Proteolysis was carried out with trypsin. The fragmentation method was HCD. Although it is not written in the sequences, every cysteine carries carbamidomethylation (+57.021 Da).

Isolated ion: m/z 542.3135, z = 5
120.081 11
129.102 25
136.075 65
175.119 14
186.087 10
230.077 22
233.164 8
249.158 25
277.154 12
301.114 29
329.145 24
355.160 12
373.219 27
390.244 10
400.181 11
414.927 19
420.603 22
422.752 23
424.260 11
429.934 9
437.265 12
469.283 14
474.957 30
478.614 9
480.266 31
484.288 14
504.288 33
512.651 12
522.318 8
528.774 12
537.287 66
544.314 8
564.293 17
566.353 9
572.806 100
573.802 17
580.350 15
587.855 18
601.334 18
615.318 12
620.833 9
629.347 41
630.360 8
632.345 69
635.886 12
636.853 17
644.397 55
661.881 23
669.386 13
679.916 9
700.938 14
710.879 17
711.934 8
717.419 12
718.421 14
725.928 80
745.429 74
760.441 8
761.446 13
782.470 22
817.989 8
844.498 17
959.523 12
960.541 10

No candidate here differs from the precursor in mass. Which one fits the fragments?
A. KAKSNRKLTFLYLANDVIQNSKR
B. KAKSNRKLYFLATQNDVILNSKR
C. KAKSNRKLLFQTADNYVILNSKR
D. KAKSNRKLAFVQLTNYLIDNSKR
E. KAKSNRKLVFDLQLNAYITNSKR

KAKSNRKLTFLYLANDVIQNSKR, listed as A.

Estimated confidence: secure
Assigned peaks: F immonium at 120.081, Y immonium at 136.075, y_1 at 175.119, int(AN) at 186.087, int(ND) at 230.077, int(LY-CO) at 249.158, int(LY) at 277.154, int(AND) at 301.114, int(NDV) at 329.145, y_6++ at 373.219, y_3 at 390.244, int(ANDV) at 400.181, y_7++ at 422.752, b_11+++ at 429.934, y_8++ at 480.266, b_12+++ at 484.288, y_4 at 504.288, y_9-NH3++ at 528.774, y_9++ at 537.287, y_10-NH3++ at 564.293, y_10++ at 572.806, b_10++ at 587.855, y_5-NH3 at 615.318, y_11-NH3++ at 620.833, y_11++ at 629.347, y_5 at 632.345, b_11-NH3++ at 635.886, b_11++ at 644.397, y_12++ at 710.879, b_12-NH3++ at 717.419, b_12++ at 725.928, y_6 at 745.429, b_13++ at 782.470, b_14++ at 817.989, y_7 at 844.498, y_8 at 959.523